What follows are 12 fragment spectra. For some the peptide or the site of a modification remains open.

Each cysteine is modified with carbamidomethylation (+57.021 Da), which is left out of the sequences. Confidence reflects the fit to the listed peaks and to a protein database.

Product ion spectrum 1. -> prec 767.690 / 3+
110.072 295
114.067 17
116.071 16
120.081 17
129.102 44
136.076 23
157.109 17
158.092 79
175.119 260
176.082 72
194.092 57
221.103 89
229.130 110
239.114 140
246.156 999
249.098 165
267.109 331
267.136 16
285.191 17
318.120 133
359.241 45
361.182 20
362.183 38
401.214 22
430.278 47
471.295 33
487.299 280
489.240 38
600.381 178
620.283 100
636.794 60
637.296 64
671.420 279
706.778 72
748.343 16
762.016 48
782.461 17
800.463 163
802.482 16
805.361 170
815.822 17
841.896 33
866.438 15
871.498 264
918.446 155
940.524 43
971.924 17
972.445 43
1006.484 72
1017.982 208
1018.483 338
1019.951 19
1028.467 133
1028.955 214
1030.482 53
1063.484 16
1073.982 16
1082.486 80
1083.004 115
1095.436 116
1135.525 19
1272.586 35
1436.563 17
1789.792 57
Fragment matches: y1 = 175.119, y2 = 246.156, y3 = 359.241, y4 = 430.278, y5 = 487.299, y6 = 600.381, y7 = 671.420, y8 = 800.463, y9 = 871.498, b13++ = 815.822, y1-H2O = 157.109, y1-NH3 = 158.092, y2-NH3 = 229.130, b11-H2O++ = 706.778, b18-NH3++ = 1019.951, parent-NH3+++ = 762.016, HE-CO internal = 239.114, HE-H2O internal = 249.098, HE internal = 267.109, imm(H) = 110.072
Potential peptides:
* CTENPM[Oxidation]VRHECAEALGAIAR (confidence 90%)
Theoretical neutral mass: 2300.0460 Da; Source protein: Deoxyhypusine hydroxylase (DOHH, Q9BU89)

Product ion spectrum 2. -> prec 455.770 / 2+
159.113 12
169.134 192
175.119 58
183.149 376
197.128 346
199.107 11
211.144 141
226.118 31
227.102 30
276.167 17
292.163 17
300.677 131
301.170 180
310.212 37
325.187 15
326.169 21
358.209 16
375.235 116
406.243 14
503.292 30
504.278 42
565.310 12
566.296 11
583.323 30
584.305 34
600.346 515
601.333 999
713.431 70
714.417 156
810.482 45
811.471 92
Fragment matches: y1 = 175.119, y2 = 276.167, y3 = 375.235, y4 = 504.278, y5 = 601.333, y5++ = 301.170, y6 = 714.417, y7 = 811.471, y7++ = 406.243, b2 = 197.128, b3 = 310.212, y3-NH3 = 358.209, y5-H2O = 583.323, y5-NH3 = 584.305, y5-H2O++ = 292.163, a2 = 169.134, PI-CO internal = 183.149, PQ[Deamidated]-CO internal = 199.107, PI internal = 211.144, PQ[Deamidated] internal = 227.102, PQ[Deamidated]V internal = 326.169
Potential peptides:
* VPIPQ[Deamidated]VTR (confidence 99%)
Theoretical neutral mass: 909.5284 Da; Source protein: Ribosome-recycling factor, mitochondrial (MRRF, Q96E11)

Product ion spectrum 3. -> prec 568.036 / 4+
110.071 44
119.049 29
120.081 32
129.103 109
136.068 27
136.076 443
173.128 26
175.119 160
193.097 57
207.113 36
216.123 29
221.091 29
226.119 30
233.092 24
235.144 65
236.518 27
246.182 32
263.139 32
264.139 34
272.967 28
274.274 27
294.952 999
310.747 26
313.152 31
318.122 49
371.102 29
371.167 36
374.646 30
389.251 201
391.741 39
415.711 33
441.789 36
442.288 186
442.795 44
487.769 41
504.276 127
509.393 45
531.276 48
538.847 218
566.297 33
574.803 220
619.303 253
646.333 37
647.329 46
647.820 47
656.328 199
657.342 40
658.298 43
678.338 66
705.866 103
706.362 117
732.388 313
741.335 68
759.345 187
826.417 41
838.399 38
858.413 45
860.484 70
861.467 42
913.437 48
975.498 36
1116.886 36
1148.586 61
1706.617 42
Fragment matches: y1 = 175.119, y3 = 389.251, y4 = 504.276, y5 = 619.303, y6 = 732.388, y7 = 860.484, y8++ = 487.769, y9++ = 531.276, y10 = 1148.586, y10++ = 574.803, y11++ = 656.328, y12++ = 705.866, b6 = 658.298, b7 = 759.345, b8 = 858.413, y11-H2O++ = 647.329, y11-NH3++ = 647.820, b7-H2O = 741.335, b7-H2O++ = 371.167, VY-CO internal = 235.144, VY internal = 263.139, imm(H) = 110.071, imm(Y) = 136.076, y12++ 13C = 706.362
Potential peptides:
* YTHAANTVVYSSNKIDDTIR selected as M+1 (confidence 90%)
Theoretical neutral mass: 2267.1182 Da; Source protein: WD repeat-containing protein 82 (WDR82, Q6UXN9)

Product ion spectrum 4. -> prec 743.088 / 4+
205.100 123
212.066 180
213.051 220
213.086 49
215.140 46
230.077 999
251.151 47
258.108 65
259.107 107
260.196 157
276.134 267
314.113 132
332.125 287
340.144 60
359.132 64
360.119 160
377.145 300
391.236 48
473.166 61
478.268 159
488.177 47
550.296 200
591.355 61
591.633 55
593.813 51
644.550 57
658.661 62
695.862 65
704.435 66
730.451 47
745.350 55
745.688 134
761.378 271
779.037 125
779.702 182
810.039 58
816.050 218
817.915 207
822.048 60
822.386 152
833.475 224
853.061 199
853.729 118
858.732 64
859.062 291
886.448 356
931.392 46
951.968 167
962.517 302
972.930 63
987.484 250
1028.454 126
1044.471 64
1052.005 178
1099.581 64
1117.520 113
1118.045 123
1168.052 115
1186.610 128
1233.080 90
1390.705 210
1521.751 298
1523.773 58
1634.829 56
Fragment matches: y2 = 260.196, y3 = 391.236, y4 = 478.268, y5 = 591.355, y6 = 704.435, y7 = 833.475, y8 = 962.517, y9 = 1099.581, y9++ = 550.296, y10 = 1186.610, y10++ = 593.813, y12 = 1390.705, y12++ = 695.862, y13 = 1521.751, y13++ = 761.378, y14 = 1634.829, y14++ = 817.915, y15++ = 886.448, y16++ = 951.968, y17++ = 987.484, y17+++ = 658.661, y18++ = 1052.005, y19++ = 1117.520, y19+++ = 745.350, y20++ = 1168.052, y20+++ = 779.037, y21+++ = 822.048, b2 = 230.077, b3 = 377.145, b2-H2O = 212.066, b2-NH3 = 213.051, b3-H2O = 359.132, b3-NH3 = 360.119, b4-NH3 = 488.177, HI internal = 251.151, QE internal = 258.108, FQ internal = 276.134, MEA internal = 332.125, AMH internal = 340.144, y19+++ 13C = 745.688, y21+++ 13C = 822.386
Potential peptides:
* DNFQETMEAMHIMGFSHEEILSMLK selected as M+1 (confidence 90%)
Theoretical neutral mass: 2967.3275 Da; Source protein: Myosin-10 (MYH10, P35580)

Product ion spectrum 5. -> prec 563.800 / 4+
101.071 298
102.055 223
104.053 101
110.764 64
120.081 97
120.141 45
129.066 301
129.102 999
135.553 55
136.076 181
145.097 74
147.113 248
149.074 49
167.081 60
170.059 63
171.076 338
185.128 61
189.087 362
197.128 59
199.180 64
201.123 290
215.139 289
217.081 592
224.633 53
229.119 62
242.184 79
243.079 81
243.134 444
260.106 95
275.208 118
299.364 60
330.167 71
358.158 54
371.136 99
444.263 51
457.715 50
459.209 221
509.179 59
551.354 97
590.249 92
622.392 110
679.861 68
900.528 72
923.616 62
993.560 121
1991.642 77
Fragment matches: y1 = 147.113, y2 = 275.208, y4 = 551.354, y5 = 622.392, y8 = 993.560, b2 = 217.081, b3 = 330.167, b4 = 459.209, b5 = 590.249, y1-H2O = 129.102, a2 = 189.087, DLE internal = 358.158, imm(Q) = 101.071, imm(E) = 102.055, imm(M) = 104.053, imm(Y) = 136.076
Potential peptides:
* TDLEMQIEGLKEELAYLKK selected as M+1 (confidence 80%)
* TDLEMQ[Deamidated]IEGLKEELAYLKK (confidence 10%)
Source protein: Keratin, type I cytoskeletal 19 (KRT19, P08727)

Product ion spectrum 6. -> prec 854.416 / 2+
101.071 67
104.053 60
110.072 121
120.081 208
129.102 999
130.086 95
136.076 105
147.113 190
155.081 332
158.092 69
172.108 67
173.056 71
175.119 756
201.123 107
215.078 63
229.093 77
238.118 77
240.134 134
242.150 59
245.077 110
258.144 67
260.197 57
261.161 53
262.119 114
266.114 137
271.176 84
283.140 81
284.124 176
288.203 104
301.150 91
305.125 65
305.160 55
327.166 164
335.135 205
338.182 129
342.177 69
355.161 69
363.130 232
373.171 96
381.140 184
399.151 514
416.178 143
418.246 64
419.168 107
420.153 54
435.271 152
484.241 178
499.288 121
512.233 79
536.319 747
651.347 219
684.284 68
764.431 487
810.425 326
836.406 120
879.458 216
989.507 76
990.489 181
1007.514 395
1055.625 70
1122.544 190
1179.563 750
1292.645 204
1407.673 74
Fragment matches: y1 = 175.119, y2 = 288.203, y3 = 435.271, y4 = 536.319, y5 = 651.347, y6 = 764.431, y7 = 879.458, y8 = 1007.514, y9 = 1122.544, y10 = 1179.563, y11 = 1292.645, y12 = 1407.673, b1 = 172.108, b2 = 301.150, b3 = 416.178, y1-NH3 = 158.092, y2-NH3 = 271.176, y3-NH3 = 418.246, y8-H2O = 989.507, y8-NH3 = 990.489, b2-H2O = 283.140, b2-NH3 = 284.124, b3-NH3 = 399.151, b4-NH3 = 512.233, b6-NH3 = 684.284, GD internal = 173.056, ED internal = 245.077, FL internal = 261.161, imm(Q) = 101.071, imm(F) = 120.081
Potential peptides:
* [Carbamyl]-KEDLGDQDLDTFLR (confidence 99%)
Theoretical neutral mass: 1706.8111 Da; Source protein: GTPase IMAP family member 8 (GIMAP8, Q8ND71)

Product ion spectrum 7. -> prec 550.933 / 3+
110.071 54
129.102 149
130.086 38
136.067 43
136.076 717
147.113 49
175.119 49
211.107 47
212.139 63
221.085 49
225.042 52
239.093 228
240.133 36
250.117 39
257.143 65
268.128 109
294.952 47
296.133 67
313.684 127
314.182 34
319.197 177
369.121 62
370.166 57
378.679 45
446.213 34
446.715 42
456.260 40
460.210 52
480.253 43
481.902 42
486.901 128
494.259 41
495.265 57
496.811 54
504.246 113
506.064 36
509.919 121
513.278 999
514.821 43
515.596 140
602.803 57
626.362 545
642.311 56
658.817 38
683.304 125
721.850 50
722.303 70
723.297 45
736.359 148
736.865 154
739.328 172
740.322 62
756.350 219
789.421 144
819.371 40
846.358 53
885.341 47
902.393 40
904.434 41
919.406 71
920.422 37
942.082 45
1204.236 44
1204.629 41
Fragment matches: y1 = 147.113, y3 = 319.197, y4 = 456.260, y5 = 513.278, y5++ = 257.143, y6 = 626.362, y6++ = 313.684, y7 = 789.421, y11++ = 602.803, y1-H2O = 129.102, y1-NH3 = 130.086, y5-H2O = 495.265, GHT internal = 296.133, imm(H) = 110.071, imm(Y) = 136.076
Potential peptides:
* [Acetyl]-M[Oxidation]KETAENYLGHTAK (confidence 99%)
Theoretical neutral mass: 1649.7719 Da; Source protein: Stress-70 protein, mitochondrial (HSPA9, P38646)

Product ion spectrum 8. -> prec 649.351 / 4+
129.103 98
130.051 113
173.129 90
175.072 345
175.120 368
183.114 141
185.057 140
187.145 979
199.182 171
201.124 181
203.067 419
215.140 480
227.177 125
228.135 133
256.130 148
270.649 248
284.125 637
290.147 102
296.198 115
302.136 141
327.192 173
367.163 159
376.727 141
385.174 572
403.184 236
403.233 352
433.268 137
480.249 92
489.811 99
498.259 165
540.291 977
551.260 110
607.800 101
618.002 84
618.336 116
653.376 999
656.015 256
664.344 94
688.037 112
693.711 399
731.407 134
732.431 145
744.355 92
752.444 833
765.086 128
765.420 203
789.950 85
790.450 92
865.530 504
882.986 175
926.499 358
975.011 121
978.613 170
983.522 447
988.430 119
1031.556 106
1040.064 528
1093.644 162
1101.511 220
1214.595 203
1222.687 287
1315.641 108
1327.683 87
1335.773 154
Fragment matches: y1 = 175.120, y2 = 290.147, y3 = 403.233, y4 = 540.291, y4++ = 270.649, y5 = 653.376, y5++ = 327.192, y6 = 752.444, y6++ = 376.727, y7 = 865.530, y7++ = 433.268, y8 = 978.613, y8++ = 489.811, y9 = 1093.644, y10 = 1222.687, y11 = 1335.773, y12++ = 732.431, y13++ = 789.950, y15++ = 882.986, y16++ = 926.499, y16+++ = 618.002, y17++ = 983.522, y17+++ = 656.015, y18++ = 1040.064, y18+++ = 693.711, y19+++ = 731.407, y20+++ = 765.086, b2 = 203.067, b3 = 302.136, b4 = 403.184, y17-NH3++ = 975.011, y18-NH3++ = 1031.556, b2-H2O = 185.057, b3-H2O = 284.125, b4-H2O = 385.174, b5-H2O = 498.259, a2 = 175.072, VT-CO internal = 173.129, VT-H2O internal = 183.114, TI-CO internal = 187.145, IL-CO internal = 199.182, VT internal = 201.124, TI internal = 215.140, IL internal = 227.177, LN internal = 228.135, y16+++ 13C = 618.336, y20+++ 13C = 765.420, y13++ 13C = 790.450
Potential peptides:
* DSVTILNSGEDKIEDILVLHLDR (confidence 99%)
Theoretical neutral mass: 2593.3599 Da; Source protein: Inositol polyphosphate 5-phosphatase OCRL (OCRL, Q01968)

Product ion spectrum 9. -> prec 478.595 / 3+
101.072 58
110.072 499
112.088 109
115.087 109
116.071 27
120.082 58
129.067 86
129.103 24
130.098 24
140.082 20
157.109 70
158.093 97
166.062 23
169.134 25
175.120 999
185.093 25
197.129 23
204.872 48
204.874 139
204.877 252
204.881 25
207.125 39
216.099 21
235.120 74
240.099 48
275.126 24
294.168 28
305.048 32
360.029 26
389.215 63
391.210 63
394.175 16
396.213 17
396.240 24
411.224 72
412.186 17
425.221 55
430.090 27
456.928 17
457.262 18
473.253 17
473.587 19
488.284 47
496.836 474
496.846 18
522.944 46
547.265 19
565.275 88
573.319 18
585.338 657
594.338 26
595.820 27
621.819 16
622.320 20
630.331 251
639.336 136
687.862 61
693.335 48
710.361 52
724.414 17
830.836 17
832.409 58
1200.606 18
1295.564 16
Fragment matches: y1 = 175.120, y3 = 389.215, y4 = 488.284, y5 = 585.338, y10++ = 595.820, y11++ = 639.336, b3 = 391.210, b5 = 565.275, b6 = 693.335, b7++ = 425.221, b11++ = 630.331, y1-H2O = 157.109, y1-NH3 = 158.093, y6-NH3 = 724.414, b5-H2O = 547.265, b7-NH3 = 832.409, b11-NH3++ = 621.819, PV-CO internal = 169.134, PV internal = 197.129, SQ internal = 216.099, PVVD internal = 411.224, imm(Q) = 101.072, imm(R-NH3) = 112.088, imm(F) = 120.082, b11-NH3++ 13C = 622.320
Potential peptides:
* RSFSSQRPVVDR (confidence 99%)
Theoretical neutral mass: 1432.7535 Da; Source protein: Protein PRRC2B (PRRC2B, Q5JSZ5)

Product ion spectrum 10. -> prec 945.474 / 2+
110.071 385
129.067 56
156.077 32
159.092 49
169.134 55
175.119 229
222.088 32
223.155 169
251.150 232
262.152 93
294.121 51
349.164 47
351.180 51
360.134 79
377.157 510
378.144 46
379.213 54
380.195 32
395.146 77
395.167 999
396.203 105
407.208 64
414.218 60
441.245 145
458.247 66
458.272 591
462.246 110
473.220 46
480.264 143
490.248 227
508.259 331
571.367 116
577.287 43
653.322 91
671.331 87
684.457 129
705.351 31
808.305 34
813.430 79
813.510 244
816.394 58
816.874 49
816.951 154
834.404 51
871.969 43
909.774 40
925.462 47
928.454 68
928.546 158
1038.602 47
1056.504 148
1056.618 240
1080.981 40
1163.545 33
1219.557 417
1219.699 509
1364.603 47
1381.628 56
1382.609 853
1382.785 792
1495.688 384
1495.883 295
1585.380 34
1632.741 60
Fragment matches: y1 = 175.119, y2 = 262.152, y4 = 458.272, y5 = 571.367, b3 = 395.167, b4 = 508.259, y4-NH3 = 441.245, b3-H2O = 377.157, b3-NH3 = 378.144, b4-H2O = 490.248, QHL internal = 379.213, HLY internal = 414.218, imm(H) = 110.071
Potential peptides:
* EQHLYYQ[Deamidated]DQLLPVSR (confidence 45%)
* EQHLYYQDQ[Deamidated]LLPVSR (confidence 45%)

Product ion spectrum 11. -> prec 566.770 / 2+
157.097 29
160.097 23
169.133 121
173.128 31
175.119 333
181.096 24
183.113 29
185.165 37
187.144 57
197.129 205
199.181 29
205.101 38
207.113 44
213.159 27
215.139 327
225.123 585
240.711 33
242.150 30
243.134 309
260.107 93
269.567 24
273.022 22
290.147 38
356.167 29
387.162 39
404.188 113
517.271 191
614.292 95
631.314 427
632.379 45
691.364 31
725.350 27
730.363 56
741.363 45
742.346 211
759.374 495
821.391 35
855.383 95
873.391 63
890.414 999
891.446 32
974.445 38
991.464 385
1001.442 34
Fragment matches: y1 = 175.119, y2 = 290.147, y3 = 404.188, y4 = 517.271, y5 = 631.314, y6 = 759.374, y7 = 890.414, y8 = 991.464, b2 = 243.134, y3-NH3 = 387.162, y5-NH3 = 614.292, y6-H2O = 741.363, y6-NH3 = 742.346, y7-NH3 = 873.391, b2-H2O = 225.123, b3-H2O = 356.167, a2 = 215.139, MQ internal = 260.107
Potential peptides:
* [Acetyl]-VTMQNLNDR (confidence 99%)
Theoretical neutral mass: 1131.5343 Da

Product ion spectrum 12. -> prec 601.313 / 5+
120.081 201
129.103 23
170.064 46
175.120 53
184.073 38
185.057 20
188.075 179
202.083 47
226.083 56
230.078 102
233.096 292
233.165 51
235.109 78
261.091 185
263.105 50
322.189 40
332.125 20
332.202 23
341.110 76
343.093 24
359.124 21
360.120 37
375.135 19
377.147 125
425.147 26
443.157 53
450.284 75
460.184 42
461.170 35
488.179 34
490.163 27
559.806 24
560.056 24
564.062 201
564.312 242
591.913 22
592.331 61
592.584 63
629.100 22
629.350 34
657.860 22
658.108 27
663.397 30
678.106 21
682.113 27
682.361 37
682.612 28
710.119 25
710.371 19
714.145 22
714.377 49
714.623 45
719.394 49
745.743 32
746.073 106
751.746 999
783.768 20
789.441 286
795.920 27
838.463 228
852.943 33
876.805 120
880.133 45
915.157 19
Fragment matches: y1 = 175.120, y2 = 322.189, y3 = 450.284, y5 = 663.397, y5++ = 332.202, y17+++ = 719.394, y18+++ = 751.746, y19+++ = 789.441, y20+++ = 838.463, y21+++ = 876.805, b2 = 261.091, b3 = 375.135, b4 = 490.163, a2 = 233.096, ND-CO internal = 202.083, ND internal = 230.078, DF-CO internal = 235.109, DF internal = 263.105, END-H2O internal = 341.110, END internal = 359.124, NDF internal = 377.147, imm(F) = 120.081
Potential peptides:
* MENDFLPSLELSRREFVFENVKFR (confidence 90%)
Theoretical neutral mass: 3001.5120 Da; Source protein: Inositol polyphosphate 5-phosphatase OCRL (OCRL, Q01968)

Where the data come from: The analysed material came from Homo sapiens. Protease for the digest: trypsin. Ions fragmented via HCD.